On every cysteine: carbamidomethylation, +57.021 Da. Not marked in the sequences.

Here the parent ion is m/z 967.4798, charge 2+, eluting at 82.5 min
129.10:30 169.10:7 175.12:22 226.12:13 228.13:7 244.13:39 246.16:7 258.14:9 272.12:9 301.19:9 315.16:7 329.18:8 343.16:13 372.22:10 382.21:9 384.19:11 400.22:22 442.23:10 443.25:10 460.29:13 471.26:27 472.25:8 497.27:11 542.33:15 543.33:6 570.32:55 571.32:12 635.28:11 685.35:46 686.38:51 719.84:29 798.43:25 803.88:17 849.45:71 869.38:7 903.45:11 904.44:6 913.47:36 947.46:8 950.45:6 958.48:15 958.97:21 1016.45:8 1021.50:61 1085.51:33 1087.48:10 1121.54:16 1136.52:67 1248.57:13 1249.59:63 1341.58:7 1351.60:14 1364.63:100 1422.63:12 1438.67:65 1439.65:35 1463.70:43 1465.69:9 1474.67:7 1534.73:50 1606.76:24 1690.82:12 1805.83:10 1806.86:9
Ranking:
1) KDGVAVDIDGDYPETLAR (confidence 99%)
PTMs: none
Calculated monoisotopic mass: 1932.9429 Da
Mass error: +1.1 ppm
Bonds covered: 13 of 17
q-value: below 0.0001
Observed mass: 1932.945 Da
Interpreted peaks: 175.12 y1 +R | 246.16 y2 +A | 460.29 y4 +TL | 686.38 y6 +PE | 849.45 y7 +Y | 1021.50 y9 +GD | 1136.52 y10 +D | 1249.59 y11 +I | 1364.63 y12 +D | 1463.70 y13 +V | 1534.73 y14 +A | 1690.82 y16 +GV | 1805.83 y17 +D | 244.13 b2 +KD | 400.22 b4 +GV | 471.26 b5 +A | 570.32 b6 +V | 685.35 b7 +D | 798.43 b8 +I | 913.47 b9 +D | 1085.51 b11 +GD | 1248.57 b12 +Y | 1474.67 b14 +PE | 443.25 y4-NH3 | 571.32 y5-H2O | 947.46 y8-NH3 | 226.12 b2-H2O | 382.21 b4-H2O | 372.22 a4 | 542.33 a6 | 958.48 prec-H2O++ | 958.97 prec-NH3++ | 228.13 int(GVA) | 272.12 int(DGV) | 343.16 int(DGVA)

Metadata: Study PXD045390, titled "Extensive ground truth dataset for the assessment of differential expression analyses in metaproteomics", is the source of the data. Digestion was done with trypsin. Instrument: Orbitrap Exploris 480; fragmentation: HCD.